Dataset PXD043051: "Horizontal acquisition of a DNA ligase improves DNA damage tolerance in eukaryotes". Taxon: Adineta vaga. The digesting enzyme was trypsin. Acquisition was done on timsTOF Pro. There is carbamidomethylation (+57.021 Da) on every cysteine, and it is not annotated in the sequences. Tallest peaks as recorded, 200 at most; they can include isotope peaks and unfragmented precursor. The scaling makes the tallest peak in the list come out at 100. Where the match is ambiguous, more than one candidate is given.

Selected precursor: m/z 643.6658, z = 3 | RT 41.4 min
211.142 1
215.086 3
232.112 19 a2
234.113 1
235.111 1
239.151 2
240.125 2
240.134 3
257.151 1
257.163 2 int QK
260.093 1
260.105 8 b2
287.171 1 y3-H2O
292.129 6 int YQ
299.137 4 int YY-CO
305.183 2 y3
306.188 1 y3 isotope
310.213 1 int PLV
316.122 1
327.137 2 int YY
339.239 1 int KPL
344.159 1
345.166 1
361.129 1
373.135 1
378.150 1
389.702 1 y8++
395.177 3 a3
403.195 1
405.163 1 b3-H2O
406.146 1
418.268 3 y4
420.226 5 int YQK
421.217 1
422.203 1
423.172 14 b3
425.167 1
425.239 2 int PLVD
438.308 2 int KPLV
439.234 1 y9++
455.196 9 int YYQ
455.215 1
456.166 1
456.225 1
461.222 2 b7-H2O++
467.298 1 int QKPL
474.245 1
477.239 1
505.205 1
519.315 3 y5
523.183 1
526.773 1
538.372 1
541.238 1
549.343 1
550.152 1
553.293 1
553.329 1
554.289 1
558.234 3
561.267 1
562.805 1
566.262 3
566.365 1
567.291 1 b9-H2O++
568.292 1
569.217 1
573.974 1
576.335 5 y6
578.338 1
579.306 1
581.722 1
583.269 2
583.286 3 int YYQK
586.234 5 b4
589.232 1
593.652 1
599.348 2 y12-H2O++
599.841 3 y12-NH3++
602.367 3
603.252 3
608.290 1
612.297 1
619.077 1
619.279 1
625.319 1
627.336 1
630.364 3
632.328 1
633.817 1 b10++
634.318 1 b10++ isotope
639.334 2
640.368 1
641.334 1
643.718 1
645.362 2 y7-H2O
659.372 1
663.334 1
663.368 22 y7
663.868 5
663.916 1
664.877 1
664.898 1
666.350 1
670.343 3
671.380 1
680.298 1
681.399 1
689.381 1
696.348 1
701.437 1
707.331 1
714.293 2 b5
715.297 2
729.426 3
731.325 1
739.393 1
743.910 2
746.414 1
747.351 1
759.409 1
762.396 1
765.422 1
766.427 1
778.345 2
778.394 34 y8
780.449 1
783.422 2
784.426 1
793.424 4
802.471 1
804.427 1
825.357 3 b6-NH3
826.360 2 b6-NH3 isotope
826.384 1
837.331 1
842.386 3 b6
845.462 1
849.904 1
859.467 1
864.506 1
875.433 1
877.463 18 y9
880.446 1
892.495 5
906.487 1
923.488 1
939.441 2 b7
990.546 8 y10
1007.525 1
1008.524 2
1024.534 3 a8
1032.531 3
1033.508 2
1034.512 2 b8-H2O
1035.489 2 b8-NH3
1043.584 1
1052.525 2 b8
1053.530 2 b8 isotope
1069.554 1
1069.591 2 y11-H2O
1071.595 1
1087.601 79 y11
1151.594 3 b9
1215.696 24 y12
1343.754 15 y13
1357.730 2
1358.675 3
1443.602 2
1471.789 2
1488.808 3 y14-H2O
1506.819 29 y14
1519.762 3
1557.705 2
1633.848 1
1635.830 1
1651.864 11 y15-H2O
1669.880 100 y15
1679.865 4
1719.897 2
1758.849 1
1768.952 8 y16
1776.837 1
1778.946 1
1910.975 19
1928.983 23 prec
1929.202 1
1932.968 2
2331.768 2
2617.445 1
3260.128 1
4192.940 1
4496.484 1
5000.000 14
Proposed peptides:
1. CVYYQKPLVDSGTLGTK, 99%
Formula: C86H137N21O27S | Calculated monoisotopic mass: 1927.9713 Da | Error: +2.2 ppm | Explained intensity: 71% | Bonds covered: 14 of 16 | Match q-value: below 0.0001